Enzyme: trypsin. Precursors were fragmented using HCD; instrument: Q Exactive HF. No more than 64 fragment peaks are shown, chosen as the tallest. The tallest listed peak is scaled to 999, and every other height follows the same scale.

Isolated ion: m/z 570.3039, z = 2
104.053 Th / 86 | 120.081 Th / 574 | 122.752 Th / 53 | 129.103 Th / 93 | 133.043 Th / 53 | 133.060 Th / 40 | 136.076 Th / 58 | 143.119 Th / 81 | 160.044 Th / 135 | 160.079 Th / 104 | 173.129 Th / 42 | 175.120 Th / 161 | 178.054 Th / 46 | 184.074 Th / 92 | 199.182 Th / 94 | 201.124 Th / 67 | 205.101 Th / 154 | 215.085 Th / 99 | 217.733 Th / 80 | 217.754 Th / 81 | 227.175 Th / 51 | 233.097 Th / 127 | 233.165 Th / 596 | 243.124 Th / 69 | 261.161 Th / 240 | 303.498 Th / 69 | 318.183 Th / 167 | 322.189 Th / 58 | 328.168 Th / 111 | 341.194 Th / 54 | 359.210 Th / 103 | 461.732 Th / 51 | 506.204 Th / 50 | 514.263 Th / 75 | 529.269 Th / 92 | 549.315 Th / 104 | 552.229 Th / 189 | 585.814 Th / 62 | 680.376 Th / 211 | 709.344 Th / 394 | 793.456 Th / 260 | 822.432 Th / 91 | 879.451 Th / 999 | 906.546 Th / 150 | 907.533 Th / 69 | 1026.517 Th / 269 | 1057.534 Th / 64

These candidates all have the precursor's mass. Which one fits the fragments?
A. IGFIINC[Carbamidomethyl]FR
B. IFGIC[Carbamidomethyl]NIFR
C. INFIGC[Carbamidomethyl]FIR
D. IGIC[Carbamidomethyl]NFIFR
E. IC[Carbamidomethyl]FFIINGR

Choice B, IFGIC[Carbamidomethyl]NIFR. b and y ions that find a matching peak: 6 for A, 9 for B, 2 for C, 3 for D and 2 for E.

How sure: 90%
Fragment ions:
120.081: imm F
133.043: imm C(cam)
175.120: y1
233.165: a2
261.161: b2
318.183: b3
322.189: y2
549.315: y4
709.344: y5
822.432: y6
879.451: y7
1026.517: y8